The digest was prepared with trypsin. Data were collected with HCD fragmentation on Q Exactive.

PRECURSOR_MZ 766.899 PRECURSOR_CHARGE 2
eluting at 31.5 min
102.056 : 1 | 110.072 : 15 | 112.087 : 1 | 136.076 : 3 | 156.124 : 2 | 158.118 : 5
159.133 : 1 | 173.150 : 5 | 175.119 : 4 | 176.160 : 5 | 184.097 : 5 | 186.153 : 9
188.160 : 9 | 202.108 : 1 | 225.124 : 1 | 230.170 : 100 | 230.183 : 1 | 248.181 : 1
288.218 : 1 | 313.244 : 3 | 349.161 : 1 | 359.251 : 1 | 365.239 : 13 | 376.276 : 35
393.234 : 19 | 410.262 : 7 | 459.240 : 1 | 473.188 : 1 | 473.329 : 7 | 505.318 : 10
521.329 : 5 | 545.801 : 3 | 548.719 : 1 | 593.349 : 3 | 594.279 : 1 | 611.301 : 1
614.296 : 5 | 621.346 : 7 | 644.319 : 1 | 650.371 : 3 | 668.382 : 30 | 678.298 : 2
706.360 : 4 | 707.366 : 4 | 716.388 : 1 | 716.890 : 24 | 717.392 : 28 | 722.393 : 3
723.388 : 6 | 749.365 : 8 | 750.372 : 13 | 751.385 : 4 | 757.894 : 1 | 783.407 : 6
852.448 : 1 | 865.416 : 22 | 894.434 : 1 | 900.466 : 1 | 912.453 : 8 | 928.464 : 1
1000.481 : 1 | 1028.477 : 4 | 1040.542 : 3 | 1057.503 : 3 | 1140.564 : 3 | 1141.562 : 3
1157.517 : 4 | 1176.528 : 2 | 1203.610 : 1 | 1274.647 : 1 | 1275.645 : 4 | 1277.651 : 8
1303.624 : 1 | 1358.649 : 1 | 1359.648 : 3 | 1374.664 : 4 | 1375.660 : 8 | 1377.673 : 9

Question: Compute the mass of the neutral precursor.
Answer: Neutral mass = 2 × (m/z − 1.00728) = 1531.783 Da.

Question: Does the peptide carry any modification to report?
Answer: Yes, specifically a TMT 6/10/11-plex tag on the N-terminus, succinylation on K2 and a TMT 6/10/11-plex tag on K7.

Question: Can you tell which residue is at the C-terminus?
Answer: Lysine, i.e. K.

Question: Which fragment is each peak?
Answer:
376.28 → y1 +K(tmt)
505.32 → y2 +E
668.38 → y3 +Y
783.41 → y4 +D
912.45 → y5 +E
1140.56 → y6 +K(succ)
393.23 → b1 +(tmt)-Y
621.35 → b2 +K(succ)
865.42 → b4 +ED
1028.48 → b5 +Y
1157.52 → b6 +E
359.25 → y1-NH3
650.37 → y3-H2O
894.43 → y5-H2O
365.24 → a1
593.35 → a2
722.39 → a3
1000.48 → a5
757.89 → parent-H2O^2
473.19 → K(succ)ED internal
102.06 → imm(E)
136.08 → imm(Y)
230.17 → intact tag
1141.56 → y6 M+1

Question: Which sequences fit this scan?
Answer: (tmt)-YK(succ)EDYEK(tmt)
Certainty: 0.90

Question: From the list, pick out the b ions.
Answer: b1, b2, b4, b5 and b6.

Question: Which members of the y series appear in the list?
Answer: y1, y2, y3, y4, y5 and y6.

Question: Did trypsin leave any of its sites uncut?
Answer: None present.